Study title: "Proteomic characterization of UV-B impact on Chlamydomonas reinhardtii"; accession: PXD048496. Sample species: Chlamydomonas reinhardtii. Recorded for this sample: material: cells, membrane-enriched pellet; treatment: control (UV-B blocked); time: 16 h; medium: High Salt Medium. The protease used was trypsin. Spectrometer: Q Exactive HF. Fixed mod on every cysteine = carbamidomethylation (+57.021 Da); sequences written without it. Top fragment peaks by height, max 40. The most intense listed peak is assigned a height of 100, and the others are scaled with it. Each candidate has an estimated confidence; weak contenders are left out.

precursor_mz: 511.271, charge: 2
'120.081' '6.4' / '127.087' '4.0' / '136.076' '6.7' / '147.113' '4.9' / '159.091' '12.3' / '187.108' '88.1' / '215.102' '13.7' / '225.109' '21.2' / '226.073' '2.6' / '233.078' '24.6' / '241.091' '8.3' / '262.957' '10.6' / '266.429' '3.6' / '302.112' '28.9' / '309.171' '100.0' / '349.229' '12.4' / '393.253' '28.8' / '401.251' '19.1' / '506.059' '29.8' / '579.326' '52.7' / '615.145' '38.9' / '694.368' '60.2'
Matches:
#1 DVLDWFVK - 99%
Formula: C50H72N10O13; Theoretical neutral mass: 1020.5280 Da; Matched intensity: 46%; Bonds covered: 5 of 7; Protein's organism: Chlamydomonas reinhardtii; Neutral mass: 1020.527 Da
Fragment ions:
147.113	y1
393.253	y3
579.326	y4
694.368	y5
215.102	b2
187.108	a2
120.081	immonium F
159.091	immonium W